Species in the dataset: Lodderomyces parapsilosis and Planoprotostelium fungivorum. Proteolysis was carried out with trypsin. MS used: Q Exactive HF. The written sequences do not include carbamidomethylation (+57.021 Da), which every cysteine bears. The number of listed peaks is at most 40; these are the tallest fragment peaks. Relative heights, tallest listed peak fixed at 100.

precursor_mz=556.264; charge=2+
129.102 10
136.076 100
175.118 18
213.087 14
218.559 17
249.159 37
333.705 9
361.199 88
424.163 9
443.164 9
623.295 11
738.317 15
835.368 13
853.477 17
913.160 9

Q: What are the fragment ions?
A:
y1	175.118
y2	361.199
y4	623.295
y5	738.317
y6	835.368
a2	249.159
internal PD	213.087
immonium Y	136.076

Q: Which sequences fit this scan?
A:
  YLPDFDWR: secure